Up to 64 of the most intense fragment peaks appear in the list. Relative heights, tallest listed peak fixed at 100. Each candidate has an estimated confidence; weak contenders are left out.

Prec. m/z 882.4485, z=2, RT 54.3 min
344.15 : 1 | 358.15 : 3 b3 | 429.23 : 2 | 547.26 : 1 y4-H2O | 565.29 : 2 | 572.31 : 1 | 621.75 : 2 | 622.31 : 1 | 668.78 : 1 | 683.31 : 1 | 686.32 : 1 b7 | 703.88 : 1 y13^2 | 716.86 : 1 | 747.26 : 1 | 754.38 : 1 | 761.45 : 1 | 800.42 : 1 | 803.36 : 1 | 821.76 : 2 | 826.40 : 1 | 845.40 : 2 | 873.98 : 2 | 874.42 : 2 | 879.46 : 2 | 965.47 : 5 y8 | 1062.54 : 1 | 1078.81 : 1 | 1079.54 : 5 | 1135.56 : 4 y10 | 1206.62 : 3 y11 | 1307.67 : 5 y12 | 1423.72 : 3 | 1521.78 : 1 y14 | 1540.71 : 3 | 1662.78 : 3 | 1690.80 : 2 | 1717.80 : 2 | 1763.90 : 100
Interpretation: IEDVTAGLSANKENFR
Assignment confidence: 90%
Runners-up: none in contention
Formula: C75H122N22O27
Share of listed intensity explained: 14%
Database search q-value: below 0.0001
Protein's organism: Homo sapiens
Residues whose order the peaks leave open: I1-E2, S9-R16

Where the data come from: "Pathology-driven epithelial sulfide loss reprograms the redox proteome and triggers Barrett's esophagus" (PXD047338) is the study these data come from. The sample comes from Homo sapiens. Sample conditions: material: esophageal biopsy. Digestion protease: trypsin. Measured on timsTOF Pro 2.